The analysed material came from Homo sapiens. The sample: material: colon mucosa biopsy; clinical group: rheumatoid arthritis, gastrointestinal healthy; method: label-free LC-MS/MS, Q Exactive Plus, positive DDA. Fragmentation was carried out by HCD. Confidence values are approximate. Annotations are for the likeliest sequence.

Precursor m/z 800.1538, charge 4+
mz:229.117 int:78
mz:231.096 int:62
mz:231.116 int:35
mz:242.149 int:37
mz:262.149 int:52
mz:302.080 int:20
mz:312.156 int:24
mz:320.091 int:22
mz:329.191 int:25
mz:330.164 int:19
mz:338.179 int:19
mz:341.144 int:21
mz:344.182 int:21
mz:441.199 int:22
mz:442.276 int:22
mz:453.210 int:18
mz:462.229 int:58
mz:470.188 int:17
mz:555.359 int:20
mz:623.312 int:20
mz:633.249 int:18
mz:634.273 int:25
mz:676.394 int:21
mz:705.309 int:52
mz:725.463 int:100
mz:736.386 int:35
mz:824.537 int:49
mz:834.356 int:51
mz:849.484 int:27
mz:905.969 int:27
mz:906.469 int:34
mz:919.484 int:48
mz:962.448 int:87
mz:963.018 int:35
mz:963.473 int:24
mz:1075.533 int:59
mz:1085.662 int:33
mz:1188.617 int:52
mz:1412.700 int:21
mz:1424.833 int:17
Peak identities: 962.448 y9 | 1075.533 y10 | 462.229 y4 | 705.309 y7 | 1188.617 y11 | 262.149 y2 | 834.356 y8 | 906.469 y17²⁺ iso1 | 905.969 y17²⁺ | 634.273 y6 | 344.182 internal TEL | 1412.700 y13 | 338.179 internal SHL | 453.210 internal LDSH
Rank 1: [Acetyl]-ETELQGVC[Carbamidomethyl]DTVLGLLDSHLIKEAGDAESR (confidence 90%)
Calculated monoisotopic mass: 3196.5558 Da
Share of listed intensity explained: 40%
Source protein: 14-3-3 protein sigma (SFN, P31947)
Species: Homo sapiens
Measured neutral mass: 3196.586 Da
Residues the ladder does not order: E1-L12, G13-D16, S17-H18, G24-D25, A26-E27, S28-R29